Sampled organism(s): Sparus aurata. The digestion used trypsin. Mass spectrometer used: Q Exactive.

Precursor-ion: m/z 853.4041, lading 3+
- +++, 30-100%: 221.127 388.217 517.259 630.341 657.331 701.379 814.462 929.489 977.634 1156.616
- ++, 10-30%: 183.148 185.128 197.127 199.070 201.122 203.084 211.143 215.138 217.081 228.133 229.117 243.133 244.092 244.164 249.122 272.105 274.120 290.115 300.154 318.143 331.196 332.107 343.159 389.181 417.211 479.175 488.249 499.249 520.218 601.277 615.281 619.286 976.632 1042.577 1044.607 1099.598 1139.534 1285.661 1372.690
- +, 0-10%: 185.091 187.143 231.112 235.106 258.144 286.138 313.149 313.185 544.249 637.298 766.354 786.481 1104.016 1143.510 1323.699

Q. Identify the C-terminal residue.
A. Lysine, K.

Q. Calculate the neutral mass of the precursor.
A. 2557.190 Da, calculated as (m/z − 1.00728) × 3.

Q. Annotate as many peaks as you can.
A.
185.091: PS internal
185.128: LA internal
199.070: TD-H2O internal
201.122: TV internal
203.084: b2
215.138: IE-CO internal
217.081: TD internal
221.127: FT-CO internal
228.133: GGL internal
229.117: LD internal
231.112: FT-H2O internal
235.106: SF internal
243.133: IE internal
244.092: EGG internal
249.122: FT internal
272.105: b3-H2O
286.138: GLD internal
290.115: b3
300.154: DLA internal
313.185: y3-H2O
331.196: y3
332.107: TDD internal
343.159: GGLD internal
388.217: y4
479.175: FTDD internal
499.249: y5-H2O
517.259: y5
520.218: b5-H2O
619.286: b6-H2O
630.341: y6
637.298: b6
701.379: y7
766.354: b7-H2O
814.462: y8
929.489: y9
1042.577: y10
1099.598: y11
1156.616: y12
1285.661: y13
1372.690: y14

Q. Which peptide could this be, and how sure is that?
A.
1. MASFTVFTDDASEGGLDLAIEGPSK (firm)

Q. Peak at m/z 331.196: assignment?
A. What appears at m/z 331.196 is y3, namely the last 3 residues (PSK), charge 1+.

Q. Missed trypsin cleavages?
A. It has none.

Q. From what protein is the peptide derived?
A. Filamin B (FLNB, A0A671XTP3), residues 1824 to 1848.